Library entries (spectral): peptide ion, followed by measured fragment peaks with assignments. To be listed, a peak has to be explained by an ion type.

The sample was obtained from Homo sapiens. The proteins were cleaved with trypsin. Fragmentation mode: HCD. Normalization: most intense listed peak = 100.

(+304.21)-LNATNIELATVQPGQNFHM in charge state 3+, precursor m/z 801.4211
pic 110.071 / 54.9 (imm. H)
pic 120.081 / 16.6 (imm. F)
pic 155.081 / 8.6 (internal PG)
pic 216.098 / 8.5 (internal TN)
pic 228.134 / 9.0 (internal NI)
pic 243.134 / 11.8 (internal IE)
pic 283.140 / 8.6 (internal QPG)
pic 285.134 / 8.2 (internal FH)
pic 287.117 / 22.5 (y2)
pic 305.215 / 13.0 (whole tag)
pic 397.182 / 8.8 (internal PGQN)
pic 418.300 / 19.3 (b1)
pic 532.342 / 24.3 (b2)
pic 544.251 / 10.7 (internal PGQNF)
pic 603.379 / 33.4 (b3)
pic 681.309 / 13.0 (internal PGQNFH)
pic 686.417 / 15.0 (b4-H2O)
pic 704.427 / 28.3 (b4)
pic 733.306 / 9.0 (y6)
pic 818.469 / 100.0 (b5)
pic 830.359 / 51.1 (y7)
pic 931.554 / 19.6 (b6)
pic 941.395 / 18.0 (y8-NH3)
pic 1060.596 / 34.3 (b7)
Reliability: confident, 99%